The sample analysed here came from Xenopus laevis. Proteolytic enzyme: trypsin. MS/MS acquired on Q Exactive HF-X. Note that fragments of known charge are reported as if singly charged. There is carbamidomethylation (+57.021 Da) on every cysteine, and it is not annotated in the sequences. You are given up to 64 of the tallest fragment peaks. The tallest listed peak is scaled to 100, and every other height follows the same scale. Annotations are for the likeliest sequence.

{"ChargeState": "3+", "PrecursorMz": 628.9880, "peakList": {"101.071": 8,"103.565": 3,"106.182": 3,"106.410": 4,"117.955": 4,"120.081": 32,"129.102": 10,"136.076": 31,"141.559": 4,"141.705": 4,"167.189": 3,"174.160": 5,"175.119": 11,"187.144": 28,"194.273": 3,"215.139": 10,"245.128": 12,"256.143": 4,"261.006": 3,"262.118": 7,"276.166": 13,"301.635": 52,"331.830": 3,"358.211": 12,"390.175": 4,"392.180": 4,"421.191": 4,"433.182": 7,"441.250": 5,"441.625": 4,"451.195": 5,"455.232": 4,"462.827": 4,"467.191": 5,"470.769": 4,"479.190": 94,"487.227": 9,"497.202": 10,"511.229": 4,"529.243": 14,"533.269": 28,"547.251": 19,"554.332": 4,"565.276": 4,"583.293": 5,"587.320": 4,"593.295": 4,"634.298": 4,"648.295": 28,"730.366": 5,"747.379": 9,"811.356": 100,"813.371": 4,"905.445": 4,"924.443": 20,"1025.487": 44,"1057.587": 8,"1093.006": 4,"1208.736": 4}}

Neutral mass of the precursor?
1883.942 Da, i.e. (m/z − 1.00728) × 3.

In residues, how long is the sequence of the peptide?
It has 15 residues.

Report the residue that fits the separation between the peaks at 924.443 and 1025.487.
The match is threonine (T): gap 101.044, residue mass 101.048.

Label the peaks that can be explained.
101.071: immonium Q
120.081: immonium F
136.076: immonium Y
175.119: y1
187.144: IT-CO internal
215.139: IT internal
245.128: PF internal
262.118: b2
276.166: y2
358.211: PFL internal
390.175: b3
392.180: IYD internal
487.227: b4
533.269: y4
634.298: b5
648.295: y5
747.379: b6
811.356: y6
924.443: y7
1025.487: y8

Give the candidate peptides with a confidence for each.
FNQPFLITIYDQETR
Probability correct: 0.99
Not ruled out: none found

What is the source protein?
Serpin peptidase inhibitor, clade A (Alpha-1 antiproteinase, antitrypsin), member 1 S homeolog precursor (serpina1.S, Q7SYX0), residues 405 to 419; number of other genes with the same peptide: 1.